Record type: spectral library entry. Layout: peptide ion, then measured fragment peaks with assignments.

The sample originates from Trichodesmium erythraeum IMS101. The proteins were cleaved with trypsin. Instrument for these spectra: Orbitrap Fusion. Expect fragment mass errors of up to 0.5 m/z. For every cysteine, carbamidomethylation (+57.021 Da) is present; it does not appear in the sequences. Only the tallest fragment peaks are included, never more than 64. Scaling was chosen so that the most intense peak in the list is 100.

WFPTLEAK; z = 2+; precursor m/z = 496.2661
129.06 12 y(1)-H2O
130.16 22
132.07 5
147.17 9 y(1)
159.07 29
160.06 8
170.10 24
171.10 12
173.15 5
181.10 12
187.07 13
199.10 15
200.11 5
201.10 6 y(2)-NH3
215.15 7
218.15 25 y(2)
226.09 6
230.15 5
231.17 7
232.12 8
234.11 58
235.07 10
243.12 7
244.08 42
245.18 11
246.07 5
261.07 27
272.16 7
277.14 6
289.14 93
290.12 16
294.19 16
306.15 49 a(2)
307.16 9
312.18 10
314.18 8
317.14 16
328.09 6
329.15 19 y(3)-H2O
329.65 12 y(6)(2+)
330.13 8
344.16 5
347.19 20 y(3)
413.20 12 b(3)-H2O
414.17 6
423.18 6
441.17 32
442.24 9
460.31 21 y(4)
461.25 8 y(4) iso1
512.29 17
513.20 7
530.28 5
531.20 5
561.28 29 y(5)
562.24 12 y(5) iso1
571.24 5
588.23 6
640.33 10 y(6)-H2O
658.33 100 y(6)
659.33 44 y(6) iso1
660.27 7
805.44 12 y(7)
806.42 8
Confidence: high, 99%

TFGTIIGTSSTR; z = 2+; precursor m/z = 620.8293
128.90 19
129.23 12
130.23 14
136.07 17
171.07 13
175.04 26 y(1)
187.13 36
215.09 18
216.23 12
217.08 11
221.10 84 a(2)
225.99 11
228.09 19
249.11 21 b(2)
270.10 13
272.13 18
284.24 12
288.07 18 b(3)-H2O
300.15 13
306.17 13 b(3)
330.10 13
339.12 14
389.12 13 b(4)-H2O
391.11 11
407.16 15 b(4)
413.18 13
434.80 15
442.20 11
444.24 22
447.19 12
451.14 11
461.17 12
493.96 11
531.10 17
532.23 23
533.21 12
551.26 15 y(5)
584.22 14
585.21 14
590.24 12 y(6)-H2O
595.25 12
608.27 85 y(6)
609.37 19 y(6) iso1
625.27 12
632.26 14
651.93 14
652.32 14
654.32 12
673.31 15
679.24 20
700.21 12
703.36 15 y(7)-H2O
712.75 12
721.37 100 y(7)
722.34 22 y(7) iso1
732.29 13
752.19 13
832.35 12
834.37 48 y(8)
835.37 19 y(8) iso1
867.38 11
918.38 12
992.48 59 y(10)
993.55 36 y(10) iso1
Confidence: high, 99%

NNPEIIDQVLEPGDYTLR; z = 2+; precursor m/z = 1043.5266
175.14 5 y(1)
199.05 5
212.06 4 b(2)-NH3
227.08 22
228.07 4
229.12 14 b(2)
309.12 5 b(3)-NH3
312.19 4
326.15 4 b(3)
340.20 29
341.19 8
343.13 3
410.15 3
421.10 7
425.27 4
427.17 3 a(4)
437.23 3 b(4)-H2O
438.14 21 b(4)-NH3
439.13 3 b(4)-NH3 iso1
453.21 8
454.23 5
455.15 20 b(4)
456.21 6 b(4) iso1
523.30 4 y(9)-H2O(2+)
534.22 5 y(4)-H2O
540.28 4 a(5)
550.21 3 b(5)-H2O
551.22 10 b(5)-NH3
552.28 38 y(4)
553.21 9 y(4) iso1
568.28 18 b(5)
569.32 6 b(5) iso1
585.26 4
664.33 4 b(6)-NH3
681.31 4 b(6)
682.30 3
696.37 5
724.34 4 y(6)
795.43 4
796.39 3 b(7)
804.39 7 y(7)-NH3
821.39 100 y(7)
822.37 39 y(7) iso1
823.39 4
932.42 4 y(8)-H2O
950.42 17 y(8)
951.40 10 y(8) iso1
1006.44 3 b(9)-NH3
1063.53 35 y(9)
1064.49 18 y(9) iso1
1065.25 3
1162.55 16 y(10)
1163.58 9 y(10) iso1
1273.56 11 y(11)-NH3
1274.62 4 y(11)-NH3 iso1
1290.61 15 y(11)
1291.63 9 y(11) iso1
1405.61 21 y(12)
1406.60 17 y(12) iso1
1518.72 18 y(13)
1519.67 13 y(13) iso1
1520.69 3
1631.74 5 y(14)
1632.77 5 y(14) iso1
Confidence: high, 99%

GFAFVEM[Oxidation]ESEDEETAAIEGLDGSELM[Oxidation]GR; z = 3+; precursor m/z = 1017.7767
136.02 15
185.13 16
199.17 23
232.16 22 y(2)
276.07 35 b(3)
288.20 13
413.17 16
423.23 32 b(4)
428.23 23
462.13 18
475.11 14
493.99 21
522.20 22 b(5)
557.31 29
590.22 16 y(11)(2+)
597.31 14
621.25 21 y(5)
633.27 14 b(6)-H2O
644.32 14
651.32 21 b(6)
651.94 16
655.43 14
656.35 14
701.28 89
702.28 21
708.36 29 y(6)
765.37 67 y(7)
766.31 30 y(7) iso1
771.28 14
787.29 14
800.26 19 b(14)-H2O(2+)
803.78 15
809.33 14 b(14)(2+)
816.36 67
836.25 14
840.56 19
880.36 62 y(8)
881.32 32 y(8) iso1
898.52 32
899.35 14
923.96 23
927.24 23 b(8)
929.45 25
931.29 18
972.92 18
986.49 100
987.43 29
1009.01 14
1050.35 49 y(10)
1051.52 58
1052.40 14
1061.31 16
1078.28 14
1097.48 16
1115.52 66
1116.45 54
1125.37 15 b(10)-H2O
1143.21 16
1179.45 43 y(11)
1180.49 18 y(11) iso1
1181.44 16
1229.50 18
1292.64 16 y(12)
1299.58 29
Confidence: high, 99%